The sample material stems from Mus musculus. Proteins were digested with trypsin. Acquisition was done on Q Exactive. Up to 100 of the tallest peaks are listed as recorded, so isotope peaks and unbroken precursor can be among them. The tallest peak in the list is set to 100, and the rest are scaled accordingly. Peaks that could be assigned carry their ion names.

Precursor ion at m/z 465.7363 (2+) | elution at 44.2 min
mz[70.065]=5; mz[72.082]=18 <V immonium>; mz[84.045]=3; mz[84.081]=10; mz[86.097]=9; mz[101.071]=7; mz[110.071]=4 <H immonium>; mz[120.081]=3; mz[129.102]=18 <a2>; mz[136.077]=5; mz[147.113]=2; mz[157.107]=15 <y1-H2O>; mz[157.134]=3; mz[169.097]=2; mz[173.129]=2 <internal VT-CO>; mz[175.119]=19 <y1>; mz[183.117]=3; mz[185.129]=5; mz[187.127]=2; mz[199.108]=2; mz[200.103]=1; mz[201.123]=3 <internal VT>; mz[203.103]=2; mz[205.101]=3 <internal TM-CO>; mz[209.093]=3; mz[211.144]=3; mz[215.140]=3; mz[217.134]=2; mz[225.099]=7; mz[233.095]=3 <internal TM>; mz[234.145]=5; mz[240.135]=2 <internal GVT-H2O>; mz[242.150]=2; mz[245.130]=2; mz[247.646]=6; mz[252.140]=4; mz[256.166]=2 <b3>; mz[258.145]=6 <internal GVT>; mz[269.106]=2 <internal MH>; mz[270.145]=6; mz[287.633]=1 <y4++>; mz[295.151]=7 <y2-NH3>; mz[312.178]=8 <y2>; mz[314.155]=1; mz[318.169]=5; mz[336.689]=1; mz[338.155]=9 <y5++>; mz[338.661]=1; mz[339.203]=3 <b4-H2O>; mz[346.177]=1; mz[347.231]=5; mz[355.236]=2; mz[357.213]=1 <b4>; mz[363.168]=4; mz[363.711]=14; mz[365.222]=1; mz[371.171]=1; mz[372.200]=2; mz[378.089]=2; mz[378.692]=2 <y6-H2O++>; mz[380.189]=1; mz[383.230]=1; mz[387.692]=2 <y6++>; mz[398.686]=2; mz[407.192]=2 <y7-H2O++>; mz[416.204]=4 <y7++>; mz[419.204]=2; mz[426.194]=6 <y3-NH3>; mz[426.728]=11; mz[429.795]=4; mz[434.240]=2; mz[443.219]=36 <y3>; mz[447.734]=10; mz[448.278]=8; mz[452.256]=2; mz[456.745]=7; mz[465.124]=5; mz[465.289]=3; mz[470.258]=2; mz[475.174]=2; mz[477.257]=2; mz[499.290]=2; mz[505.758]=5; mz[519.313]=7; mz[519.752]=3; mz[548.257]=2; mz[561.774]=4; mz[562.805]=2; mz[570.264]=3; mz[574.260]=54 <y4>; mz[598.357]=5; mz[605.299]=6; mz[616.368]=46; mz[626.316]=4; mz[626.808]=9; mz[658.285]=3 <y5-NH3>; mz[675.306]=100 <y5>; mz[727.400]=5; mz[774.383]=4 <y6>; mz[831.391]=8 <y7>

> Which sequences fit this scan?
1. VGVTMMHR [firm]

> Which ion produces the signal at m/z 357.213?
Ion: b4. m/z: 357.213. Corresponds to the first 4 residues (VGVT), charge 1+.

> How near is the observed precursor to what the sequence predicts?
Theoretical m/z 465.7360; mass error +0.6 ppm.

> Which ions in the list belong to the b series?
b3 and b4.

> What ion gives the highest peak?
m/z 675.306 represents y5, namely the last 5 residues (TMMHR), charge 1+.